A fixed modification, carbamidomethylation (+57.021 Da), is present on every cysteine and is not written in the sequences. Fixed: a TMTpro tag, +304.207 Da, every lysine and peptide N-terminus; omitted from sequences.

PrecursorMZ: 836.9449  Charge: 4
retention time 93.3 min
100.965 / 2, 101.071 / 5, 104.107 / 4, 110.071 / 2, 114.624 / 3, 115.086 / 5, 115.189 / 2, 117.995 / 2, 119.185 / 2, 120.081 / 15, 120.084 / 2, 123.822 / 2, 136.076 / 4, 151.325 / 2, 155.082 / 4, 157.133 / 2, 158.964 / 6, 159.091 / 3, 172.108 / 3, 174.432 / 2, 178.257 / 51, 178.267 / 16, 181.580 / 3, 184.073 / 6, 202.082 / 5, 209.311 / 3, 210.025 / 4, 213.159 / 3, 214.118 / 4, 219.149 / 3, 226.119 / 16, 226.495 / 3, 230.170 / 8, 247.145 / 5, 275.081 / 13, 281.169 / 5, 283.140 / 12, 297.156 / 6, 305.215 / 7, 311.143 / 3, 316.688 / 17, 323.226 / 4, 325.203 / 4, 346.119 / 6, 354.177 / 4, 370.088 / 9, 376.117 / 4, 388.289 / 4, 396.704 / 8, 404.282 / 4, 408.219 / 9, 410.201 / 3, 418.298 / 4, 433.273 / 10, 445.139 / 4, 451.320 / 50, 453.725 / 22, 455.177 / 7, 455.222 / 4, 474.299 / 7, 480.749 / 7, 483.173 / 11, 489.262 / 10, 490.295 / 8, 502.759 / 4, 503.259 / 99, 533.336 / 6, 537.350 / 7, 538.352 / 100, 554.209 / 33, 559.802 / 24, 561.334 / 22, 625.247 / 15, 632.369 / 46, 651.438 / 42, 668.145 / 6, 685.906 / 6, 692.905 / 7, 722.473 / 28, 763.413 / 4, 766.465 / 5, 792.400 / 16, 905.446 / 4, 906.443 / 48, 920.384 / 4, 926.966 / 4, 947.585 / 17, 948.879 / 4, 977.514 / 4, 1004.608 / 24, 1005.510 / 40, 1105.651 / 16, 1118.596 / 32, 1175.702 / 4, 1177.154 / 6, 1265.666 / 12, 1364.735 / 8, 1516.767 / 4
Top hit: QGAACNVLFVNSVDMESLTGPQAISK
Reliability: 99%
Alternative assignments: none
Modified residues: only the fixed ones; Precursor mass error: +3.1 ppm; Matched intensity: 56%; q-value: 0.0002; Source protein: Tensin-1 (Tns1, E9Q0S6); Measured neutral mass: 3343.750 Da
Peak identities:
imm(Q)	101.07
imm(F)	120.08
internal-GP	155.08
internal-NS-H2O	184.07
internal-NS	202.08
internal-VL	213.16
internal-NV	214.12
internal-FV-CO	219.15
internal-PQ	226.12
internal-FV	247.15
internal-CN	275.08
internal-GPQ	283.14
internal-PQA	297.16
tag ion	305.22
internal-ACN	346.12
internal-GPQA	354.18
internal-DME	376.12
b1	433.27
y1	451.32
y6(2+)	474.30
b2	490.30
a3	533.34
y2	538.35
b3	561.33
b4	632.37
y3	651.44
y4	722.47
b5	792.40
b6	906.44
y6	947.59
a7	977.51
y7	1004.61
b7	1005.51
y8	1105.65
b8	1118.60
b9	1265.67
b10	1364.74

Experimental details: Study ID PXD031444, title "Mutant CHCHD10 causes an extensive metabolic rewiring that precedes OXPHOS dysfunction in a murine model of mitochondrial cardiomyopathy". The sample was sourced from Mus musculus. The sample: material: heart. Enzyme used for proteolysis: trypsin. Mass spectrometer: Orbitrap Fusion Lumos. Fragmentation method: HCD.